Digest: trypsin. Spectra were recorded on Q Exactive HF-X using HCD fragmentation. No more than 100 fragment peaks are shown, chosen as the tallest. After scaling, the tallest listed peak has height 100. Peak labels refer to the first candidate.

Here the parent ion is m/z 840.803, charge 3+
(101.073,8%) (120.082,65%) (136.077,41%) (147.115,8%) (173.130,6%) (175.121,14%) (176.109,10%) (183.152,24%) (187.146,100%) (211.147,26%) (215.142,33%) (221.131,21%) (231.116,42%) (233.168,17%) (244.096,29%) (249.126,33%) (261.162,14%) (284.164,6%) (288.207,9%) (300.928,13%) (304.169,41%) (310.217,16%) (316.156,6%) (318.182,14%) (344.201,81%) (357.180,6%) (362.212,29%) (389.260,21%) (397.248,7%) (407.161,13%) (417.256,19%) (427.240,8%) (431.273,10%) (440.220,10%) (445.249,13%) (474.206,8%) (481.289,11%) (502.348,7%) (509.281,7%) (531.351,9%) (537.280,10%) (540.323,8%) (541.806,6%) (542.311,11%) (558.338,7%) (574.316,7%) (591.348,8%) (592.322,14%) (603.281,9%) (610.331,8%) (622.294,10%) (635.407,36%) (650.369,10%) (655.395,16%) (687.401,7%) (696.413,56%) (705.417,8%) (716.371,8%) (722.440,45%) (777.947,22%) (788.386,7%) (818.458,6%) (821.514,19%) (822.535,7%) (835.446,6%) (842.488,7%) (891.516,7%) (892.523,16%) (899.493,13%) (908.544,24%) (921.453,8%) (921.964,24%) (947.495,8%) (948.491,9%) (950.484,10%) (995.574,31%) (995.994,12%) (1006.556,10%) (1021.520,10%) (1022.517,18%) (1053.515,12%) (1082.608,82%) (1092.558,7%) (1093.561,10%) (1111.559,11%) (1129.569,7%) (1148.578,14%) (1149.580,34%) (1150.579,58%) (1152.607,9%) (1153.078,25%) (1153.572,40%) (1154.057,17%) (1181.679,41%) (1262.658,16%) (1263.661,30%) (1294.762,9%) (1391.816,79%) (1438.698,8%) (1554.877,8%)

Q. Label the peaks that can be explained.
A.
  175.121 y1
  288.207 y2
  635.407 y5
  722.440 y6
  821.514 y7
  908.544 y8
  995.574 y9
  1082.608 y10
  541.806 y10++
  1181.679 y11
  591.348 y11++
  1294.762 y12
  1391.816 y13
  696.413 y13++
  1554.877 y14
  777.947 y14++
  899.493 y17++
  1006.556 y19++
  249.126 b2
  362.212 b3
  509.281 b4
  610.331 b5
  1129.569 b10
  705.417 y6-NH3
  891.516 y8-NH3
  687.401 y13-H2O++
  231.116 b2-H2O
  344.201 b3-H2O
  592.322 b5-H2O
  948.491 b9-H2O
  1111.559 b10-H2O
  221.131 a2
  481.289 a4
  183.152 int(PI-CO)
  187.146 int(TL-CO)
  211.147 int(PI)
  215.142 int(TL)
  233.168 int(LF-CO)
  244.096 int(N[Deamidated]GA)
  261.162 int(LF)
  284.164 int(VSP)
  310.217 int(PIV)
  357.180 int(IN[Deamidated]GA)
  397.248 int(PIVS)
  407.161 int(N[Deamidated]GAY)
  445.249 int(AYPI)
  120.082 immonium F
  136.077 immonium Y

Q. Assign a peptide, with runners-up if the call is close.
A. FTLFTIN[Deamidated]GAYPIVSSSVSPHLLR
Estimated confidence: good

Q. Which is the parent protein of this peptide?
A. Glutamyl aminopeptidase (pepA, A0AB35G036, Leuconostoc gelidum), residues 102 to 124.

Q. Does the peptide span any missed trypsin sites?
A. No missed sites.

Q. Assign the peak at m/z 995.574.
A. m/z 995.574 is assigned as y9, that is, the last 9 residues (SSVSPHLLR), charge 1+.

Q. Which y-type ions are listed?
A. y1, y2, y5, y6, y7, y8, y9, y10, y11, y12, y13, y14, y17 and y19.